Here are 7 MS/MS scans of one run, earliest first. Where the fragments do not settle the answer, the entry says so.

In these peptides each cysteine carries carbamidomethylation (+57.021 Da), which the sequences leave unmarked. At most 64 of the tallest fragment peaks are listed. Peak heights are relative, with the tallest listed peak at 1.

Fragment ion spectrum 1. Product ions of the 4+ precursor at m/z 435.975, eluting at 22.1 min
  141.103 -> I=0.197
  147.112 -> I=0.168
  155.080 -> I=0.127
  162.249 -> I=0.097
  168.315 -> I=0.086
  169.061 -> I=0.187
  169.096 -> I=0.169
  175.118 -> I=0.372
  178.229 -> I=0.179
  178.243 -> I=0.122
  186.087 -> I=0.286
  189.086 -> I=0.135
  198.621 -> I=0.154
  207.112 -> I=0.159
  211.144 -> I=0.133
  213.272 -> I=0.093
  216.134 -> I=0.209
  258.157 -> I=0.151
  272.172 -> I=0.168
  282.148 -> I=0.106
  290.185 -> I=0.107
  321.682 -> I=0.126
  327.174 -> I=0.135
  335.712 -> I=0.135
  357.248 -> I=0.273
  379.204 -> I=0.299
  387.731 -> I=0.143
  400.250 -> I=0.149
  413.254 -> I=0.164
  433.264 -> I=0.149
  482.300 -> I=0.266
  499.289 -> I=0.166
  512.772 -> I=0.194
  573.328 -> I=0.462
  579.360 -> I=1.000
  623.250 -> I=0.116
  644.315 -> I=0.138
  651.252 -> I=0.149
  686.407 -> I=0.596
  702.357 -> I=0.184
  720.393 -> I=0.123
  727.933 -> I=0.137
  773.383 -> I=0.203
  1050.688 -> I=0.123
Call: TRS[+79.9663]PEQPGTKPPLPR - 0.98
Share of listed intensity explained: 30%
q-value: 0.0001
Protein match: Capping protein inhibiting regulator of actin like (Cracdl, E9Q3M9)
Position in protein: 959-973
Organism: Mus musculus
Precursor neutral mass: 1739.871 Da
Residues the ladder does not order: T1-R2, S3-E5, Q6-P7, G8-K10, P12-L13
Fragment assignments:
- y1, 175.118
- y2, 272.172
- y4, 482.300
- y5, 579.360
- y5^2+, 290.185
- y8^2+, 433.264
- b2, 258.157
- b5, 651.252
- b3-H3PO4, 327.174
- a5, 623.250

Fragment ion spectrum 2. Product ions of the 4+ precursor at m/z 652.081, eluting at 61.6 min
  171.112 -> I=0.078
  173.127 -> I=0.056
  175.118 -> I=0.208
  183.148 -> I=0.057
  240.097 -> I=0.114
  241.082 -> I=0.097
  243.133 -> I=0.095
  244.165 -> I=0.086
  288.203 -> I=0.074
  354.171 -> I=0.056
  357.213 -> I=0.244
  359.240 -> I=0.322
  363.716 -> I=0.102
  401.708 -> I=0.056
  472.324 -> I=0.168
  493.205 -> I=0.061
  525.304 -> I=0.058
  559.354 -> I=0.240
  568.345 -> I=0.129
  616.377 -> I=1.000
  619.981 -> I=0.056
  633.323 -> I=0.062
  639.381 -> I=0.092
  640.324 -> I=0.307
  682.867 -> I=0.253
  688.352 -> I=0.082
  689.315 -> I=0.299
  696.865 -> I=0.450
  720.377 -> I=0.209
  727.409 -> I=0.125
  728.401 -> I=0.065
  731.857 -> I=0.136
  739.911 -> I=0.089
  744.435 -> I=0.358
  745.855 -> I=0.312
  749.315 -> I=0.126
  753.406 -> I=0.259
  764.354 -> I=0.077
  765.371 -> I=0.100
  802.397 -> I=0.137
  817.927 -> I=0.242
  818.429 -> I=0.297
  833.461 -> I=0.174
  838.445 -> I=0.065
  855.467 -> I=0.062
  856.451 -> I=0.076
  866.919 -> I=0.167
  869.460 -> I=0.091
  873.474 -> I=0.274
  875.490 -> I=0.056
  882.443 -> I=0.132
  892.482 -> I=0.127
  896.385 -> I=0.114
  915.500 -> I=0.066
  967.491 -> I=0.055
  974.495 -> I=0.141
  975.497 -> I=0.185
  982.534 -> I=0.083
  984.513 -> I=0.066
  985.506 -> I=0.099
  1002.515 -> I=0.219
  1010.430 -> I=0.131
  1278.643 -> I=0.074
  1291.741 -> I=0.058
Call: KLDPAQS[+79.9663]ASRENLLEEQGSIALR - 0.65 or KLDPAQSAS[+79.9663]RENLLEEQGSIALR - 0.30
Positional isomers that this scan does not fully resolve.
Protein match: Spectrin alpha chain, non-erythrocytic 1 (Sptan1, P16546)
Position in protein: 1023-1045
Organism: Mus musculus
Precursor neutral mass: 2604.295 Da
Fragment assignments for the first candidate:
- y1, 175.118
- y2, 288.203
- y3, 359.240
- y4, 472.324
- y5, 559.354
- y6, 616.377
- y7, 744.435
- y8, 873.474
- y9, 1002.515
- b3, 357.213
- b5, 525.304
- b12^2+, 689.315
- b13^2+, 745.855
- b14^2+, 802.397
- b15^2+, 866.919
- y7-NH3, 727.409
- y7-H2O^2+, 363.716
- y8-H2O, 855.467
- y8-NH3, 856.451
- y9-H2O, 984.513
- y9-NH3, 985.506
- b12-H3PO4^2+, 640.324
- b13-H3PO4^2+, 696.865
- b14-H3PO4^2+, 753.406
- b15-H3PO4^2+, 817.927
- b16-H3PO4^2+, 882.443
- internal LE, 243.133
- b15-H3PO4^2+ iso1, 818.429

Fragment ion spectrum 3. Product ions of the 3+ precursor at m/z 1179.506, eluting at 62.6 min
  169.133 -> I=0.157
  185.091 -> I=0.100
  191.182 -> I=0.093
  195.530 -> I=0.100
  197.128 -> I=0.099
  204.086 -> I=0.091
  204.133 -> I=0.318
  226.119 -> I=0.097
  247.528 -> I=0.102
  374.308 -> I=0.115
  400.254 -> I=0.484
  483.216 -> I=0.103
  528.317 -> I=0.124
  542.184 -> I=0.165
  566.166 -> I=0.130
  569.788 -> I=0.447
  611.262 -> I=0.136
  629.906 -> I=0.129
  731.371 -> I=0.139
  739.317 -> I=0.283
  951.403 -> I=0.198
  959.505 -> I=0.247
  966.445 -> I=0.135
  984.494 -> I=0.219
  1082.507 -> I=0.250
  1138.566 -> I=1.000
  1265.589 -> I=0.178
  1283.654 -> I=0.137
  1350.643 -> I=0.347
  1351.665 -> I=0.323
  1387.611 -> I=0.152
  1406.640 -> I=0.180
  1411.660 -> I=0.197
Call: DGS[+79.9663]GENLAAS[+79.9663]QERLPSDGELPDPGPCAQQPVGK - 0.25 or DGS[+79.9663]GENLAASQERLPS[+79.9663]DGELPDPGPCAQQPVGK - 0.25 or DGSGENLAAS[+79.9663]QERLPS[+79.9663]DGELPDPGPCAQQPVGK - 0.05 or none of these - 0.45
Positional isomers that this scan does not fully resolve.
Precursor neutral mass: 3535.496 Da
Fragment assignments for the first candidate:
- y2, 204.133
- y4, 400.254
- y5, 528.317
- y9, 984.494
- y11, 1138.566
- y11^2+, 569.788
- y13, 1350.643
- y19-NH3^2+, 966.445
- b6-H3PO4, 542.184
- internal PV-CO, 169.133
- internal PS, 185.091
- internal PV, 197.128
- internal QP, 226.119
- internal PGPCAQ, 611.262

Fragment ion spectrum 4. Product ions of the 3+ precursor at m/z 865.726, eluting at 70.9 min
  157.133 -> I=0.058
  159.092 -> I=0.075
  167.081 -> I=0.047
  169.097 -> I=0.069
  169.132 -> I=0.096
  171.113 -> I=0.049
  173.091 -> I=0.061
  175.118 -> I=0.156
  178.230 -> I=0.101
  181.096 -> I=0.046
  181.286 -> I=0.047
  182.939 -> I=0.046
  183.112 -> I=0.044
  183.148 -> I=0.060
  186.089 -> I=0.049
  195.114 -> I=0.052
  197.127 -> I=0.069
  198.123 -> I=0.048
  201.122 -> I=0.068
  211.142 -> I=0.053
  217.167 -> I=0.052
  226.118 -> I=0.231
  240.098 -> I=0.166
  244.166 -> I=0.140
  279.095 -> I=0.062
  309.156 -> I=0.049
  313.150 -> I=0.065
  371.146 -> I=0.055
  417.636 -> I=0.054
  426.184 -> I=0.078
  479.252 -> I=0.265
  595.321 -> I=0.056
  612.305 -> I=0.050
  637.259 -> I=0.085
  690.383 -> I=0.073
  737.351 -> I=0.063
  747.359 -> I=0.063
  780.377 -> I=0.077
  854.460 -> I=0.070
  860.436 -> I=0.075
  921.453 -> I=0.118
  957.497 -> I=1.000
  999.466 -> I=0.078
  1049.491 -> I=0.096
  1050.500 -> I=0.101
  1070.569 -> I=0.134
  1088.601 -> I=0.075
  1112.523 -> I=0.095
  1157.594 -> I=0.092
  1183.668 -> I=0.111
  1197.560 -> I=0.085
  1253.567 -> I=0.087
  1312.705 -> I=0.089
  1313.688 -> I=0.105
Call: EQPQSS[+79.9663]SGESWELLPGKEELER - 0.25 or EQPQS[+79.9663]SSGESWELLPGKEELER - 0.25 or EQPQSSS[+79.9663]GESWELLPGKEELER - 0.20 or EQPQSSSGES[+79.9663]WELLPGKEELER - 0.15
Positional isomers that this scan does not fully resolve.
Protein match: E3 ubiquitin-protein ligase Praja-1 (Pja1, O55176)
Position in protein: 335-356
Organism: Mus musculus
Precursor neutral mass: 2594.156 Da
Fragment assignments for the first candidate:
- y1, 175.118
- y7, 860.436
- y8, 957.497
- y8^2+, 479.252
- y9, 1070.569
- y10, 1183.668
- y11, 1312.705
- y16-NH3^2+, 921.453
- b2-H2O, 240.098
- internal LP-CO, 183.148
- internal QP-CO, 198.123
- internal LP, 211.142
- internal QP, 226.118
- internal PQS, 313.150
- imm(W), 159.092

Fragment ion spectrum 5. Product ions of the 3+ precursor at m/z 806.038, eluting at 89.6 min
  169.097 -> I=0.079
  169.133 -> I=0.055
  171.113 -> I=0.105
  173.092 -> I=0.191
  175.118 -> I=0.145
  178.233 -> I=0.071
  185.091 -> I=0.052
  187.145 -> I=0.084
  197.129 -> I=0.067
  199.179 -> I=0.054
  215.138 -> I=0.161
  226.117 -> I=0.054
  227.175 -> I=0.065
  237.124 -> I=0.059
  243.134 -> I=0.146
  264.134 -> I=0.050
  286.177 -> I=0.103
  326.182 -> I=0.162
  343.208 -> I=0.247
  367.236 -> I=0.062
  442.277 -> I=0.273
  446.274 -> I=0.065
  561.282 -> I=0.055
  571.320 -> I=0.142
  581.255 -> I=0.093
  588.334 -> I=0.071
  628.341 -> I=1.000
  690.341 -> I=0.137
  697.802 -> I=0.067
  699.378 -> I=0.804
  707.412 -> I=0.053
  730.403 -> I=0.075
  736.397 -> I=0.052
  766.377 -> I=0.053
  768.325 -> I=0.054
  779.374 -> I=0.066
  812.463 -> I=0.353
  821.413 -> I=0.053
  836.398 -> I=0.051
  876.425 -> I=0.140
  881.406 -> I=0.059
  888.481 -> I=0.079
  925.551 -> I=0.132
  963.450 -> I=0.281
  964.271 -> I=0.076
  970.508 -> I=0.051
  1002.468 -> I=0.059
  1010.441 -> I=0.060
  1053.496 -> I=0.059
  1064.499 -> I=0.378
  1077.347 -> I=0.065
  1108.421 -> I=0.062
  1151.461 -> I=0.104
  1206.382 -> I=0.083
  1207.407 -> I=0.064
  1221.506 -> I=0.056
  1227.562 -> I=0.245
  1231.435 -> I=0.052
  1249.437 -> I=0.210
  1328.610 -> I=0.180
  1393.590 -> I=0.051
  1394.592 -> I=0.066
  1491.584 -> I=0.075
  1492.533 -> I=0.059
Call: TALPTSGS[+79.9663]S[+79.9663]TGELELLAGEVPAR - 0.15 or TALPTS[+79.9663]GSS[+79.9663]TGELELLAGEVPAR - 0.15 or TALPTS[+79.9663]GS[+79.9663]STGELELLAGEVPAR - 0.10 or TALPT[+79.9663]SGSS[+79.9663]TGELELLAGEVPAR - 0.10 or none of these - 0.50
Positional isomers that this scan does not fully resolve.
Precursor neutral mass: 2415.092 Da
Fragment assignments for the first candidate:
- y1, 175.118
- y3, 343.208
- y4, 442.277
- y7, 699.378
- y8, 812.463
- y9, 925.551
- b2, 173.092
- b3, 286.177
- b6, 571.320
- b7, 628.341
- b12, 1249.437
- b14, 1491.584
- y3-NH3, 326.182
- b12-H3PO4, 1151.461
- b12-H2O, 1231.435
- b14-H3PO4, 1393.590
- internal PA, 169.097
- internal VP-CO, 169.133
- internal VP, 197.129
- internal LL-CO, 199.179
- internal EL-CO, 215.138
- internal LL, 227.175
- internal EL, 243.134
- b14-H3PO4 iso1, 1394.592

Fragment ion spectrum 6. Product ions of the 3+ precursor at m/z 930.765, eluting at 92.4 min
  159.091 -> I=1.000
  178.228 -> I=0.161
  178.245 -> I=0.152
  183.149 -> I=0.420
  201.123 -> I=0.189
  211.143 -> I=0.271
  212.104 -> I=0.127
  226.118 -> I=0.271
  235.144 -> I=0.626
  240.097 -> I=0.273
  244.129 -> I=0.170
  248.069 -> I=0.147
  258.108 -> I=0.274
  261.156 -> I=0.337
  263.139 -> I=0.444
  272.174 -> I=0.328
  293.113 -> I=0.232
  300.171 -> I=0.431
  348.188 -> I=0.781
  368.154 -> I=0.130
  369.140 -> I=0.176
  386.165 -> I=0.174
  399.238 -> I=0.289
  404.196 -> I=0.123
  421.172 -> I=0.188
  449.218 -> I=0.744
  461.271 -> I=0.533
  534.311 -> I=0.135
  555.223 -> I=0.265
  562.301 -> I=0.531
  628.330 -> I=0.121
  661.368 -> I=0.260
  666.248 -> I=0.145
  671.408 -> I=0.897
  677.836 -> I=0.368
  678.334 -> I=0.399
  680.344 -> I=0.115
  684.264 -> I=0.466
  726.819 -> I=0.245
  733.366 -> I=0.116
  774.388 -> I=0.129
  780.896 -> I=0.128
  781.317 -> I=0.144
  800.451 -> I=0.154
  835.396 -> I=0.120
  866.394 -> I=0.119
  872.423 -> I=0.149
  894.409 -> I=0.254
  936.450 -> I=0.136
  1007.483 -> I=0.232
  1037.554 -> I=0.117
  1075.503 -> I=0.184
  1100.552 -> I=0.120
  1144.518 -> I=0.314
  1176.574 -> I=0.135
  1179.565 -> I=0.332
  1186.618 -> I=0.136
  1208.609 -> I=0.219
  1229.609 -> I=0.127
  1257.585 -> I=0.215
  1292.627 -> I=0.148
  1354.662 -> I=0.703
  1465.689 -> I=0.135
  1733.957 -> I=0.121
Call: YVWLVYEQEQPLS[+79.9663]CDEPILSNK - 0.99
Share of listed intensity explained: 69%
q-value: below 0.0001
Protein match: Phosphatidylethanolamine-binding protein 1 (Pebp1, P70296)
Position in protein: 120-141
Organism: Mus musculus
Precursor neutral mass: 2789.273 Da
Residues the ladder does not order: Y1-V2, Y6-Q10, P11-S13, C14-D15, P17-I18, N21-K22
Fragment assignments:
- y2, 261.156
- y3, 348.188
- y4, 461.271
- y6, 671.408
- y7, 800.451
- y9, 1075.503
- y12^2+, 726.819
- b2, 263.139
- b3, 449.218
- b4, 562.301
- b5, 661.368
- y2-NH3, 244.129
- y10-H3PO4, 1144.518
- y12-H3PO4, 1354.662
- y12-H3PO4^2+, 677.836
- a2, 235.144
- internal PL-CO, 183.149
- internal LS, 201.123
- internal PL, 211.143
- internal QP, 226.118
- internal EQ-H2O, 240.097
- internal EQ, 258.108
- internal WL-CO, 272.174
- internal YE, 293.113
- internal WL, 300.171
- internal QEQ-H2O, 368.154
- internal QEQ, 386.165
- internal VWL, 399.238
- internal YEQ, 421.172
- imm(W), 159.091
- y12-H3PO4^2+ iso1, 678.334

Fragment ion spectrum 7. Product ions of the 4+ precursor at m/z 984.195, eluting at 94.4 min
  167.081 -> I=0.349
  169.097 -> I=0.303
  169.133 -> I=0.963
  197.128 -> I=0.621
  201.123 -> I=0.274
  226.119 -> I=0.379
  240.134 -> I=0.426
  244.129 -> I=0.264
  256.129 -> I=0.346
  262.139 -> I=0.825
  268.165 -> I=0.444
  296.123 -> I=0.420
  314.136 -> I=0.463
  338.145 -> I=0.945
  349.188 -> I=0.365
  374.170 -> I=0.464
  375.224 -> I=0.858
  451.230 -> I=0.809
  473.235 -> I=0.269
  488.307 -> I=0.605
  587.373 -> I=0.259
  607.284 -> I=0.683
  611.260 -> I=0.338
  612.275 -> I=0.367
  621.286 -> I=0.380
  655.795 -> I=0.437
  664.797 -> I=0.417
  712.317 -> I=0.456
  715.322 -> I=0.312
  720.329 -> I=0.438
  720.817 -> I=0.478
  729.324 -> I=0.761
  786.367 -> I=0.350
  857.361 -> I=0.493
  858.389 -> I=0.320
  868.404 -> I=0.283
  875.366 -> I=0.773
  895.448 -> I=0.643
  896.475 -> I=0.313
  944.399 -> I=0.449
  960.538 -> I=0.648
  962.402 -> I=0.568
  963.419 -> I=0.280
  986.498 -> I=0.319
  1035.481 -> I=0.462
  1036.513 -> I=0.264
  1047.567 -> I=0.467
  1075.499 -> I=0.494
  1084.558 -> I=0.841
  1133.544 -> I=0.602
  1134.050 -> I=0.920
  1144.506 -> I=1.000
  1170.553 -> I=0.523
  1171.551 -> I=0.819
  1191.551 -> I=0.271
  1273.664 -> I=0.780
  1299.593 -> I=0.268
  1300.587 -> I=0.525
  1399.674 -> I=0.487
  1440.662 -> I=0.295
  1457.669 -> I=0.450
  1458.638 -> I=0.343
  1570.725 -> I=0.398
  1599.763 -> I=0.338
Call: AEHICTYSLS[+79.9663]PSELPVASVEKDS[+79.9663]PESPFEVIIDK - 0.75 or AEHICTYSLS[+79.9663]PSELPVAS[+79.9663]VEKDSPESPFEVIIDK - 0.10 or none of these - 0.15
Positional isomers that this scan does not fully resolve.
Protein match: Reticulon-3 (Rtn3, Q9ES97)
Position in protein: 208-241
Organism: Mus musculus
Precursor neutral mass: 3932.751 Da
Fragment assignments for the first candidate:
- y2, 262.139
- y3, 375.224
- y4, 488.307
- y5, 587.373
- y8, 960.538
- y9, 1047.567
- y11, 1273.664
- y12, 1440.662
- y18^2+, 1035.481
- y20^2+, 1133.544
- b3, 338.145
- b4, 451.230
- b4^2+, 226.119
- b5, 611.260
- b7, 875.366
- b8, 962.402
- y2-H2O, 244.129
- y18-H3PO4^2+, 986.498
- y20-H3PO4^2+, 1084.558
- b7-H2O, 857.361
- b8-H2O, 944.399
- b10-H3PO4, 1144.506
- b11-H3PO4^2+, 621.286
- b12-H3PO4^2+, 664.797
- b13-H3PO4^2+, 729.324
- b14-H3PO4, 1570.725
- internal PV-CO, 169.133
- internal PV, 197.128
- internal SL, 201.123
- internal PVA, 268.165
- internal PSE-H2O, 296.123
- internal PSE, 314.136
- internal PFE, 374.170
- internal PFEV, 473.235
- y20^2+ iso1, 1134.050

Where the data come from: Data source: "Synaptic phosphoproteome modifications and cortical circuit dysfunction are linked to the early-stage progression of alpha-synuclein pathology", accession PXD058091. Species of origin: Mus musculus. Recorded for this sample: strain: C57; material: sensorimotor cortex homogenate; treatment: alpha-synuclein preformed fibrils; time: 3 months post-injection; extract: phosphopeptide enrichment (PolyMAC). Proteolytic enzyme: trypsin. Which instrument and fragmentation? Orbitrap Fusion Lumos and HCD.